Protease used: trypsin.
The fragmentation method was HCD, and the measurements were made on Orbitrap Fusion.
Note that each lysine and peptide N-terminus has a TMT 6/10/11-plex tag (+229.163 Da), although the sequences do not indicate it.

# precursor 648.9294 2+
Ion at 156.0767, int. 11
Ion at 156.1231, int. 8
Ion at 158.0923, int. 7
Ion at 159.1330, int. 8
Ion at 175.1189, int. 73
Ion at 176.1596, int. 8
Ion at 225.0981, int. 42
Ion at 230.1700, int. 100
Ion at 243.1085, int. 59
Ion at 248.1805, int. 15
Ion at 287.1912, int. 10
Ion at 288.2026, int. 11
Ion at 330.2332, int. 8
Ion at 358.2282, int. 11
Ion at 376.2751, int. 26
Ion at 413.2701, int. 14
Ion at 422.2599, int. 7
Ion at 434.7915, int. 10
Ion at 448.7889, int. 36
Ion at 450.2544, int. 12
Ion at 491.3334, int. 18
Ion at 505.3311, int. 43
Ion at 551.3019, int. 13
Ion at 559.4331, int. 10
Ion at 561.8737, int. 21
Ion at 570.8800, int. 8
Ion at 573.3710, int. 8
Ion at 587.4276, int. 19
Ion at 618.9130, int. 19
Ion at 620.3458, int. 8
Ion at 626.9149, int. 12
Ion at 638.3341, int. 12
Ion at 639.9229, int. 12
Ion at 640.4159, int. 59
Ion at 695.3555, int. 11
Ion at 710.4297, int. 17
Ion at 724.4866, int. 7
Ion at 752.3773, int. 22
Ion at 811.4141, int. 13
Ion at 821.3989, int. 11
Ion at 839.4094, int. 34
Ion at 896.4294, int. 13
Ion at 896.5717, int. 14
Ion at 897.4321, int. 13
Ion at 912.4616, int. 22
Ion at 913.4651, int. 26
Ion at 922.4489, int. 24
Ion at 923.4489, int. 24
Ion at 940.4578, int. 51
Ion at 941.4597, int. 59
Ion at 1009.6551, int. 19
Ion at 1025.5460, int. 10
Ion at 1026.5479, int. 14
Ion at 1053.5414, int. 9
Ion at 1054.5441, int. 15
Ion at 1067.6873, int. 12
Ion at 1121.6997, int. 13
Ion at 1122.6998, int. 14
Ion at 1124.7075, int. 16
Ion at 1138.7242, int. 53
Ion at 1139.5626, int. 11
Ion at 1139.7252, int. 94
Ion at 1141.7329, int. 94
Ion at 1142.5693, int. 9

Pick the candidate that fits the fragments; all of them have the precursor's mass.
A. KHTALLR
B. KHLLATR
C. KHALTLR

Option A, KHTALLR. Matches among the b and y ions: 12 for A, 7 for B and 10 for C.

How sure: 95%
Assignments:
cleaved tag	230.1700
y1	175.1189
prec-NH3++	640.4159
b5++	505.3311
b4++	448.7889
b6++	561.8737
b1	587.4276
b5	1009.6551
y6	710.4297
b4	896.5717
prec-H2O++	639.9229
y2	288.2026
y5++	287.1912
a1	559.4331
y5	573.3710
y1-NH3	158.0923
b2	724.4866